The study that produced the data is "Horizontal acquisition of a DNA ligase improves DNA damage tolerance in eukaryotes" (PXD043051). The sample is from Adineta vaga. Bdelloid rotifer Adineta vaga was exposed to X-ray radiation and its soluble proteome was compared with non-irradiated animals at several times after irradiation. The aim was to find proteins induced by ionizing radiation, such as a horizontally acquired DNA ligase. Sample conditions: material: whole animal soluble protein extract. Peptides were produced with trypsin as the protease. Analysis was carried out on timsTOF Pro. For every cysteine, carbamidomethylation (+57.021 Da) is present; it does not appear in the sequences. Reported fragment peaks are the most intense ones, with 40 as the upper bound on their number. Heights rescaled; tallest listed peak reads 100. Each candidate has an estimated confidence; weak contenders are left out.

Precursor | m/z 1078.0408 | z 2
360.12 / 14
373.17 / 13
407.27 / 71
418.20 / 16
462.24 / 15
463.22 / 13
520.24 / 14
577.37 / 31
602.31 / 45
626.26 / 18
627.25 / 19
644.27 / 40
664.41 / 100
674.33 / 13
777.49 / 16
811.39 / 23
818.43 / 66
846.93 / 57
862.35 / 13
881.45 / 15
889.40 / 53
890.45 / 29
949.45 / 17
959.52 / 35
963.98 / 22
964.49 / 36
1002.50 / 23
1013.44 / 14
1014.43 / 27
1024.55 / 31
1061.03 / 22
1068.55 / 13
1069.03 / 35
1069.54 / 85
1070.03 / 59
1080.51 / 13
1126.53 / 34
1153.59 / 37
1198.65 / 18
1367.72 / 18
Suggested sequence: LDFSGPGNTIESCISGIFIK (95%)
Modifications: only the fixed ones; Calculated mass: 2154.0667 Da; Explained intensity: 62%; Backbone bonds with an ion: 13 of 19; Measured neutral mass: 2154.067 Da
What each peak is: 664.41 -> y6, 1069.54 -> p-NH3++, 407.27 -> y3, 818.43 -> y15++, 846.93 -> y16++, 889.40 -> b9, 1153.59 -> y10, 964.49 -> y18++ M+1, 1069.03 -> p-H2O++, 1024.55 -> y9, 577.37 -> y5, 890.45 -> y17++, 1002.50 -> b10, 963.98 -> y18++, 1367.72 -> y12, 777.49 -> y7, 881.45 -> y17-H2O++, 520.24 -> b5, 463.22 -> b4, 674.33 -> b7